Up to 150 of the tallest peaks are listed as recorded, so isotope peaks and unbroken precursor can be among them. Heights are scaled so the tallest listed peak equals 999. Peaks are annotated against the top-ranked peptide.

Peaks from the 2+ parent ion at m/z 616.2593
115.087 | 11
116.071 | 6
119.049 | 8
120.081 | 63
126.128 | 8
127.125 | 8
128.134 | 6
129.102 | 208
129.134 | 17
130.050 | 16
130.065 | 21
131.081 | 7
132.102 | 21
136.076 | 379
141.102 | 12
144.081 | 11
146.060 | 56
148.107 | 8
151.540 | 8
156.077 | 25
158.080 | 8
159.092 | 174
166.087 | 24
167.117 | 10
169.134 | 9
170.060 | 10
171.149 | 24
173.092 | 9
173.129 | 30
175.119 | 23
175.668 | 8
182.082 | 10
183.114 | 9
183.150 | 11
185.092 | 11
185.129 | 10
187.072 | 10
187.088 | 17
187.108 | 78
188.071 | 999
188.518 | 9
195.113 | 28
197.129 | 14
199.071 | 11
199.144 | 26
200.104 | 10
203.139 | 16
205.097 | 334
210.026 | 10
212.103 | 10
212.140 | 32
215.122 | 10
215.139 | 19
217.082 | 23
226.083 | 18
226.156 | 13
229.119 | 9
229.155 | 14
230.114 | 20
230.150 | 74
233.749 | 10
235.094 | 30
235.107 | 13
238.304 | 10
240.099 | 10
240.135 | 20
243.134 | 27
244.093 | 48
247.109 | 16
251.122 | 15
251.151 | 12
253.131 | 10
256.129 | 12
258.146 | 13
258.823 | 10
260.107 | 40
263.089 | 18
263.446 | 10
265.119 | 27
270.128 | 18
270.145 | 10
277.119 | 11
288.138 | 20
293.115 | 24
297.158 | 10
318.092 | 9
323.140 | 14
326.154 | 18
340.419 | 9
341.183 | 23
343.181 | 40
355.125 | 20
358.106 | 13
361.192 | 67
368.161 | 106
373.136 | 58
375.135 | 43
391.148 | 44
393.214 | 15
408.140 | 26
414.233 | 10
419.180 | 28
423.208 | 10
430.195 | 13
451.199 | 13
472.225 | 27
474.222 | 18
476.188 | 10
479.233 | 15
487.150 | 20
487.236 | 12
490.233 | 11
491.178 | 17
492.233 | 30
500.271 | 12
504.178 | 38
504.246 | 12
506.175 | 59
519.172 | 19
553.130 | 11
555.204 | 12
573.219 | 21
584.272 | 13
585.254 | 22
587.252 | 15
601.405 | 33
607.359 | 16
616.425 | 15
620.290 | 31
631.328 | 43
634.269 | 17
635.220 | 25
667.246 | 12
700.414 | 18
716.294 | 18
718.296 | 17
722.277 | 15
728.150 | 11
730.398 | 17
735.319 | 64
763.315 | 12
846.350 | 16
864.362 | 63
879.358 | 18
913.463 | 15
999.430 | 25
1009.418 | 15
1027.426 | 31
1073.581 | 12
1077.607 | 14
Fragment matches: imm(Y) (136.076); y1 (205.097); imm(W) (159.092); y2 (368.161); b2 (230.150); b3 (361.192); b6 (735.319); b7 (864.362); internal MMQD (506.175); internal QDE (373.136); internal MMQ (391.148); internal MQD (375.135); b3-H2O (343.181); internal MQDE (504.178); b2-H2O (212.140); b8 (1027.426); b5 (620.290); b4 (492.233); internal DEY (408.140); a8 (999.430); internal QDE-H2O (355.125); b4-H2O (474.222); y1-H2O (187.088); b6-NH3 (718.296); b7-H2O (846.350); y5-H2O (722.277); b8-H2O (1009.418)
Best candidate: TKMMQDEYW 0.99
Modifications: none | Theoretical neutral mass: 1230.5049 Da | Mass error: -0.7 ppm | Intensity explained: 36% | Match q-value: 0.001 | Protein: Lupus La protein (ssb-1, O01806) | Protein positions: 181-189 | Residues whose order the peaks leave open: T1-K2

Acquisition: The biological source of the sample is Caenorhabditis elegans. The sample: strain: syp-4::ha(ie29); gfp::cosa-1(meIs8); genotype: HA-tagged SYP-4, GFP-tagged COSA-1; material: meiotic nuclei from germline; time: young adult (48 hours after L1); medium: peptone-enriched nematode growth medium with E. coli OP50; treatment: bait: anti-HA antibody (SYP-4::HA); extract: anti-HA immunoprecipitation, in-gel digestion. Digestion protease: chymotrypsin.